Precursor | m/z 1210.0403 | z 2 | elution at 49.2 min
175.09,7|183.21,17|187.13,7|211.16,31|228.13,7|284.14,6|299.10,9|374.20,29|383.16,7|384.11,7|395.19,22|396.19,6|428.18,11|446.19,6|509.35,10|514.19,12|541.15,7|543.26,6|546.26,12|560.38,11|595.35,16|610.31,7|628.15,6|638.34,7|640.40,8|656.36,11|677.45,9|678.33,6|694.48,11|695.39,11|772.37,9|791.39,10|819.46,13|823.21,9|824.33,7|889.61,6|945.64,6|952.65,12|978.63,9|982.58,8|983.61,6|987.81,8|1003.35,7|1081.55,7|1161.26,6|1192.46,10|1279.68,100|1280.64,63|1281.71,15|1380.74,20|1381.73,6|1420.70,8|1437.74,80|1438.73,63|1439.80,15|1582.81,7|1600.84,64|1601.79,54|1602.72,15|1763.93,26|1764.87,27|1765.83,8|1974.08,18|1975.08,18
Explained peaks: 1279.68 y_11 | 1437.74 y_13 | 1600.84 y_14 | 1438.73 y_13 13C | 1280.64 y_11 13C | 1601.79 y_14 13C | 1764.87 y_15 13C | 1763.93 y_15 | 395.19 y_3 | 1380.74 y_12 | 1975.08 y_17 13C | 1974.08 y_17 | 595.35 y_5 | 819.46 b_8 | 952.65 y_8 | 428.18 b_5-H2O | 694.48 y_6 | 656.36 b_7 | 791.39 a_8 | 978.63 y_17-H2O++ | 677.45 y_6-NH3 | 299.10 b_4-H2O | 1420.70 y_13-NH3 | 987.81 y_17++ | 982.58 b_9 | 640.40 y_11++ | 1582.81 y_14-H2O | 638.34 b_7-H2O | 1081.55 y_9 | 175.09 y_1 | 446.19 b_5 | 983.61 b_9 13C | 396.19 y_3 13C | 1381.73 y_12 13C | 543.26 b_6
What it could be:
- GDSGEPLYYGTPTEEEVAEGYR	high, 99%
Mods: none
Formula: C105H151N25O41
Share of listed intensity explained: 71%
Backbone bonds with an ion: 13 of 21
Precursor neutral mass: 2418.066 Da
Stretches of unproven order: G1-E5, P12-T13, A18-E19, G20-Y21

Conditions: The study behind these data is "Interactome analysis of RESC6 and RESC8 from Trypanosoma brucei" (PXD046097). The sample was obtained from Trypanosoma brucei. Recorded for this sample: strain: procyclic form 29-13; material: mitochondrial extract; extract: streptavidin pulldown of biotinylated proteins; genotype: RESC8-TurboID, RESC14 RNAi. The proteins had been digested by trypsin. Instrument = Orbitrap Fusion Lumos; fragmentation = HCD. Fragment tolerance: 0.5 m/z.